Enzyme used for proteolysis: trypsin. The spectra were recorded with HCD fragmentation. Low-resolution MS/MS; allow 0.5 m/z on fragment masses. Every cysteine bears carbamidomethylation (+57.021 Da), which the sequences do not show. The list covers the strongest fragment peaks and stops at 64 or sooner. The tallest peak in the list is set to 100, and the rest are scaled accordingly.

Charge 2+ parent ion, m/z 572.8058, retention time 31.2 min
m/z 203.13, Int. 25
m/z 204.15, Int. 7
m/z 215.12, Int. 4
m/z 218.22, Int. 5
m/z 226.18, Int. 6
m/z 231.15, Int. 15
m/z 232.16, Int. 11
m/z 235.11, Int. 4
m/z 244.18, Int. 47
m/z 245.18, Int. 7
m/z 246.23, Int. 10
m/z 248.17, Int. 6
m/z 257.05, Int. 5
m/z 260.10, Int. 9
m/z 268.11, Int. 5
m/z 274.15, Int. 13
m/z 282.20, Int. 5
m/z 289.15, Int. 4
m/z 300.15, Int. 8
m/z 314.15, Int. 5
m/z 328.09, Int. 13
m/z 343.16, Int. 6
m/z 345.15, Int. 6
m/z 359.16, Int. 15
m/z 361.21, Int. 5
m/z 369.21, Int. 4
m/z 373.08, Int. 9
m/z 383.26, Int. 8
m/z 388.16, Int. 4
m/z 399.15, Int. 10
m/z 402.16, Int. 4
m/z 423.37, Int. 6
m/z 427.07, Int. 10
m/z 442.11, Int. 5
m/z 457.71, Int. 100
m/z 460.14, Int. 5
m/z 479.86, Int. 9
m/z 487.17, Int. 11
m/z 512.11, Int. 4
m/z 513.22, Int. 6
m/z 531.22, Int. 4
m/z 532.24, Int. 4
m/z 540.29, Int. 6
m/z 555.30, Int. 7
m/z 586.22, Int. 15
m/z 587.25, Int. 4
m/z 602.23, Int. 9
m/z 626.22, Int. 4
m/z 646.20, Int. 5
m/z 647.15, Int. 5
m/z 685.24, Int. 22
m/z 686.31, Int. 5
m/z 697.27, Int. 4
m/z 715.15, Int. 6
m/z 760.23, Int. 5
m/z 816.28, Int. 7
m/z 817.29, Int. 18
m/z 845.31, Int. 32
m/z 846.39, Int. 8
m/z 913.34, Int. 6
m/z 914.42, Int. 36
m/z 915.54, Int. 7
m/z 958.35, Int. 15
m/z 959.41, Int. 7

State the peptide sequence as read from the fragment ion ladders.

Converting the precursor at m/z 572.8058 (2+) to neutral mass gives 1143.597 Da.

y ladder from the C-terminus, baseline water + proton = 19.018:
y2 244.18: +225.16 = a gap that may be K/Q + P (this step gives no order)
y3 359.16: +114.98 = D
y4 487.17: +128.01 = K/Q
y5 586.22: +99.05 = V
y6 685.24: +99.02 = V
y7 845.31: +160.07 = C(+57.02)
y8 958.35: +113.04 = L/I
From the last y ion up to MH+: 186.25 = a gap that may be W, or A + D, or E + G, or S + V (this step gives no order)

b ions read from the N-terminal end; the starting point is a proton (1.007):
b(n) 300.15: +299.14 = a gap that may be L/I + W (this step gives no order)
b(n) 460.14: +159.99 = C(+57.02)

Sequence with mass gaps: (186.25 Da)LCVV(K/Q)D(225.16 Da). L stands for leucine or isoleucine, which have the same mass.

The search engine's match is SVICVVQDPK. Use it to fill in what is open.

- SV: calculated 186.100, observed 186.25
- PK: calculated 225.148, observed 225.16
The whole peptide comes to 1143.596 Da, against 1143.597 measured.

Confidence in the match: almost certain
Peak labels:
244.18  y2
282.20  b3-H2O
300.15  b3
343.16  y6^2+
359.16  y3
442.11  b4-H2O
460.14  b4
479.86  y8^2+
487.17  y4
531.22  a5
586.22  y5
587.25  y5 isotope
685.24  y6
686.31  y6 isotope
845.31  y7
846.39  y7 isotope
958.35  y8
959.41  y8 isotope